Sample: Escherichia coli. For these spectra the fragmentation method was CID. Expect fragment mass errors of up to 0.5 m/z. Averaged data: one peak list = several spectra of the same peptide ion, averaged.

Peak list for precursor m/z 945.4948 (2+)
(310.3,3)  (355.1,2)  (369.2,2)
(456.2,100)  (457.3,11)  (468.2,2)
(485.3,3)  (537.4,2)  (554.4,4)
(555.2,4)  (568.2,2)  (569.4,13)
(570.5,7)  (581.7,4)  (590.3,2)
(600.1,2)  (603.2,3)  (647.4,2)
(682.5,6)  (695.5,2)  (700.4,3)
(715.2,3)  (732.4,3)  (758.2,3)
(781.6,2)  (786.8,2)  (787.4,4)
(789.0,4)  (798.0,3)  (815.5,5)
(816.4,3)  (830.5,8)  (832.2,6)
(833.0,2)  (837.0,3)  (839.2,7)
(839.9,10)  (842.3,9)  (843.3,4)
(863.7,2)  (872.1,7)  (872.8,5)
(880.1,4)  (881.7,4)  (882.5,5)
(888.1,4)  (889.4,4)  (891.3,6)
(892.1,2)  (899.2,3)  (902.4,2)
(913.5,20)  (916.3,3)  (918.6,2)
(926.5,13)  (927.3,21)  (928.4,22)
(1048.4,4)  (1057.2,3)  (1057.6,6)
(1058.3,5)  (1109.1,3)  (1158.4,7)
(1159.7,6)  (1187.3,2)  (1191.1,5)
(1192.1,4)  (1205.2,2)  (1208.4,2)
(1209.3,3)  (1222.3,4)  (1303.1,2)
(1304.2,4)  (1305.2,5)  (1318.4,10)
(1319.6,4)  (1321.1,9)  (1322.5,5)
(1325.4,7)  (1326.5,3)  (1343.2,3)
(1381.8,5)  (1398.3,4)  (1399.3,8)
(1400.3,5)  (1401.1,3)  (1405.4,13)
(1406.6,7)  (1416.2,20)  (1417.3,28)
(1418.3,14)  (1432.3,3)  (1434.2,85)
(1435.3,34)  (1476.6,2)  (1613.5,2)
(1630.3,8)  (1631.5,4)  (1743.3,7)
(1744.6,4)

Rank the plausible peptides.
IVSNASC[Carbamidomethyl]TTNC[Carbamidomethyl]IIPVIK
How sure: 0.99
Competing matches: none in contention

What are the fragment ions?
456.2  y4
457.3  y4 iso1
569.4  y5
715.2  b7-17
839.9  y15^2
842.3  y7
843.3  y7 iso1
916.3  b9-18
1048.4  b10
1158.4  y10
1208.4  b11
1318.4  y11
1319.6  y11 iso1
1321.1  b12
1405.4  y12
1406.6  y12 iso1
1416.2  b13-18
1417.3  b13-17
1418.3  b13-17 iso1
1434.2  b13
1435.3  b13 iso1
1476.6  y13
1613.5  b15-17

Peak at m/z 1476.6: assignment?
Assignment for m/z 1476.6: y13, i.e. the last 13 residues (ASCTTNCIIPVIK), charge 1+.

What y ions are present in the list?
y4, y5, y7, y10, y11, y12, y13 and y15.

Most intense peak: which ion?
The peak at m/z 456.2 comes from y4, that is, the last 4 residues (PVIK), charge 1+.